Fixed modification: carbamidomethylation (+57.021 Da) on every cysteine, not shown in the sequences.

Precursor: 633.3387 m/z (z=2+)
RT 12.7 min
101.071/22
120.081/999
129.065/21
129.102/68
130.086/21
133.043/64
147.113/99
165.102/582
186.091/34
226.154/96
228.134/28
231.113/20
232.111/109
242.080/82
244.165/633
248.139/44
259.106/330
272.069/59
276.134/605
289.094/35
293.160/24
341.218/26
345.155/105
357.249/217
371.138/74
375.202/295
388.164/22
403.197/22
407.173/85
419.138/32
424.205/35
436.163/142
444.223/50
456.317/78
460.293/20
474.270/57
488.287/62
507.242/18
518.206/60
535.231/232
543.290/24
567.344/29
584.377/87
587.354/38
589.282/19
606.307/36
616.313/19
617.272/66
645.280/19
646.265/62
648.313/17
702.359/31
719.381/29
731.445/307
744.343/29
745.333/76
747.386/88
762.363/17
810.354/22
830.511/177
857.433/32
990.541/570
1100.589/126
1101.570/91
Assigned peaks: Q immonium 101.071; F immonium 120.081; y(1)-H2O 129.102; y(1)-NH3 130.086; C(cam) immonium 133.043; y(1) 147.113; y(2)-H2O 226.154; internal QV 228.134; y(2) 244.165; a(2) 248.139; b(2)-NH3 259.106; b(2) 276.134; internal QC 289.094; internal QVL 341.218; y(3) 357.249; internal VFQ 375.202; internal QCV 388.164; internal CVF 407.173; b(3)-NH3 419.138; b(3) 436.163; y(4) 456.317; internal VFQV 474.270; internal FQVL 488.287; b(4)-NH3 518.206; b(4) 535.231; y(5)-NH3 567.344; y(5) 584.377; y(6) 731.445; b(6) 810.354; y(7) 830.511; y(8) 990.541
Top hit: FQCVFQVLPK (firm, 99%)
Precursor error: -0.8 ppm; Bonds covered: 8 of 9; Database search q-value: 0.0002; Residues whose order the peaks leave open: F1-Q2

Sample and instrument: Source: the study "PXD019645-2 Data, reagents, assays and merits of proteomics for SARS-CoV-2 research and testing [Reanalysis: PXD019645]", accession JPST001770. The proteins had been digested by trypsin. Acquisition instrument: Orbitrap Fusion Lumos.